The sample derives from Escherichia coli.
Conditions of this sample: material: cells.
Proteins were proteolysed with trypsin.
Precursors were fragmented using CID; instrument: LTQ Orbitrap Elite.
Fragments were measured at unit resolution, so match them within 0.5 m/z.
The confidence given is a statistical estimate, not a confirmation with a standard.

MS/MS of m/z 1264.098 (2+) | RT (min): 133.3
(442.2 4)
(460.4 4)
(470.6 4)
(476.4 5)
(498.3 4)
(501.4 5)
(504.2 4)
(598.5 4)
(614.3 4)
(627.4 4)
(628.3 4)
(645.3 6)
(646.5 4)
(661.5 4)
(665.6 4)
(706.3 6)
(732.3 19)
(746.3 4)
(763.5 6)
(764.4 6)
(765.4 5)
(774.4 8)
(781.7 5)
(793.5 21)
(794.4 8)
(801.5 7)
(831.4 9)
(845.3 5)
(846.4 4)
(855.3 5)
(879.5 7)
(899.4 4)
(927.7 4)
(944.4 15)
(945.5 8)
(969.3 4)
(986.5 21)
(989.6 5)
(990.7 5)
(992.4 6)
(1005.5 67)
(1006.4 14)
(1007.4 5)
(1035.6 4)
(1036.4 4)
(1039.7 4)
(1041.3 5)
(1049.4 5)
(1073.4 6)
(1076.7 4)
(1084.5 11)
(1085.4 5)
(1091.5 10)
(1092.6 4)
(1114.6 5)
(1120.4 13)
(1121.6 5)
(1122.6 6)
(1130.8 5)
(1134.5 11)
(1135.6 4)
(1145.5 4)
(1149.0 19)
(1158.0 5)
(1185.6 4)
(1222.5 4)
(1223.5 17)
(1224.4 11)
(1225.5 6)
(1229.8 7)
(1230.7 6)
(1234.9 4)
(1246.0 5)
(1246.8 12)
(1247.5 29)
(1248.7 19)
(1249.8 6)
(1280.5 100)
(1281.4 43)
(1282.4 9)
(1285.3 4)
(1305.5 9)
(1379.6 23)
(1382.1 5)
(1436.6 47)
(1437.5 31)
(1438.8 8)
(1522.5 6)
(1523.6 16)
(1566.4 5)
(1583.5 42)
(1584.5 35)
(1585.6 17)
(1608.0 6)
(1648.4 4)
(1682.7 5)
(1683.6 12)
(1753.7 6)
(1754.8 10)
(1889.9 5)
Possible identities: {"VIAYPTEAVFGVGCDPDSETAVMR": 0.99}
Mods: none | Calculated mass: 2526.1771 Da | Matched intensity: 57% | Bond coverage: 14 of 23 | Source protein: Threonylcarbamoyl-AMP synthase (tsaC, Q8X8F8) | Protein positions: 22-45 | Organism: Escherichia coli | Order not shown by the fragments: V1-A3, Y4-T6, P16-D17, E19-T20, A21-R24
Assigned peaks: 1280.5 y12, 1005.5 y9, 1436.6 y14, 1281.4 y12 isotope, 1583.5 y15, 1584.5 y15 isotope, 1437.5 y14 isotope, 1247.5 b12, 1379.6 y13, 793.5 y7, 1223.5 y11, 944.4 b9, 1006.4 y9 isotope, 1120.4 y10, 1224.4 y11 isotope, 1091.5 b10, 774.4 b7, 794.4 y7 isotope, 945.5 b9 isotope, 1753.7 y17, 645.3 b6, 1122.6 y21++, 706.3 y6, 1073.4 b10-H2O, 476.4 y4, 845.3 b8, 1682.7 y16, 1121.6 y10 isotope, 1092.6 b10 isotope, 627.4 b6-H2O, 746.3 a7